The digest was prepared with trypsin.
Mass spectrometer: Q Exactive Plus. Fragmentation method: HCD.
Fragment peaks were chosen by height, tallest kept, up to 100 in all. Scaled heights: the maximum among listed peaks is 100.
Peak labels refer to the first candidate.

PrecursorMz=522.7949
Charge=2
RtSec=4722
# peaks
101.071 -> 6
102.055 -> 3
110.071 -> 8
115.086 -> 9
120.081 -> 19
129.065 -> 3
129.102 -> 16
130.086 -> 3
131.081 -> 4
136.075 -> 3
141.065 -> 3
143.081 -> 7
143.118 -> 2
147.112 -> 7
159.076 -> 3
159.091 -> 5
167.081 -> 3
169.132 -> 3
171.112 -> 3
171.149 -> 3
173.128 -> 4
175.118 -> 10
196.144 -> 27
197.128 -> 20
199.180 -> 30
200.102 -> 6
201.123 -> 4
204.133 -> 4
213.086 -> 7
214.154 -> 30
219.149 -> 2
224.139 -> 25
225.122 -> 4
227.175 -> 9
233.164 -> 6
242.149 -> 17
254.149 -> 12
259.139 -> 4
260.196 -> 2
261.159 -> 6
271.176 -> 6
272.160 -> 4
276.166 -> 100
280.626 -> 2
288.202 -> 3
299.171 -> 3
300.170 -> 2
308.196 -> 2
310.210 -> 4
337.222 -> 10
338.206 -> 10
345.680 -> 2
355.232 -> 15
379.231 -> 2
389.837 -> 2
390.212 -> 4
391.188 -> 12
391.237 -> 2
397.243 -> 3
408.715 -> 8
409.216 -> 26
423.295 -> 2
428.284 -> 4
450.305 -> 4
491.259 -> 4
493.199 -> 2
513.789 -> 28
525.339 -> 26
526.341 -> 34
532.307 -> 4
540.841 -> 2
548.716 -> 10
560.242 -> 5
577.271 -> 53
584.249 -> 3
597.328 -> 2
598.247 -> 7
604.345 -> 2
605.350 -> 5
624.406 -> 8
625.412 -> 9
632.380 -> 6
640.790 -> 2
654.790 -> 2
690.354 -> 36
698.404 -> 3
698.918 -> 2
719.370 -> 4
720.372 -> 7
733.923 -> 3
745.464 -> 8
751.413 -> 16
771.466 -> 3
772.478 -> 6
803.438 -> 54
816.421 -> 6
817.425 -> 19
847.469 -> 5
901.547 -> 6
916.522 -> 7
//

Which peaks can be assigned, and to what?
m/z 175.118: y(1) +R
m/z 276.166: y(2) +T
m/z 391.188: y(3) +D
m/z 577.271: y(4) +W
m/z 690.354: y(5) +I
m/z 345.680: y(5)^2
m/z 803.438: y(6) +L
m/z 916.522: y(7) +L
m/z 242.149: b(2) +QL
m/z 355.232: b(3) +L
m/z 259.139: y(2)-17
m/z 560.242: y(4)-17
m/z 280.626: y(4)-17^2
m/z 224.139: b(2)-18
m/z 225.122: b(2)-17
m/z 337.222: b(3)-18
m/z 338.206: b(3)-17
m/z 450.305: b(4)-18
m/z 751.413: b(6)-18
m/z 101.071: a(1)
m/z 214.154: a(2)
m/z 513.789: prec-18^2
m/z 199.180: int. LL-28
m/z 227.175: int. LL
m/z 300.170: int. IW
m/z 159.091: W immonium

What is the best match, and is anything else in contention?
QLLIWDTR
Match confidence: high
Close rivals: none in contention

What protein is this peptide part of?
Histone-binding protein RBBP4-like N-terminal domain-containing protein (AXG93_939s1020, A0A176VP51), residues 256 to 263.